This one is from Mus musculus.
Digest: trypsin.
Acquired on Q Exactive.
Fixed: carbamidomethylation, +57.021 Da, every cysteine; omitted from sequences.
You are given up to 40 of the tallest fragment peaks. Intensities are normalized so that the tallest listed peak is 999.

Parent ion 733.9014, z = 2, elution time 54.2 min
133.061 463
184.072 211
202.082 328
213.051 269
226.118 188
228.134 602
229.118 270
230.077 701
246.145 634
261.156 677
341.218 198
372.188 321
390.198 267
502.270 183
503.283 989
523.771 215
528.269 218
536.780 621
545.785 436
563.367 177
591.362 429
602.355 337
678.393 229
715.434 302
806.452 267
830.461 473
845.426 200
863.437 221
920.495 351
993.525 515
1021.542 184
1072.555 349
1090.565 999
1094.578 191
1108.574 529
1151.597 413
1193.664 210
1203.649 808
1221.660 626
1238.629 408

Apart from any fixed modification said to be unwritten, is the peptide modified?
No, nothing to report.

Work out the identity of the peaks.
133.061: y1 | 246.145: y2 | 228.134: b2 | 341.218: b3 | 591.362: b5 | 678.393: b6 | 806.452: b7 | 920.495: b8 | 1021.542: b9 | 1108.574: b10 | 1221.660: b11 | 229.118: y2-NH3 | 502.270: b9-H2O^2 | 1090.565: b10-H2O | 545.785: b10-H2O^2 | 1203.649: b11-H2O | 563.367: a5 | 1193.664: a11

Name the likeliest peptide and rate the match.
VQLLHSQNTSLIN
Confidence: 99%

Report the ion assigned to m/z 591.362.
m/z 591.362 represents b5, namely the first 5 residues (VQLLH), charge 1+.

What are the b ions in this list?
b2, b3, b5, b6, b7, b8, b9, b10 and b11.

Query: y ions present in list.
y1 and y2.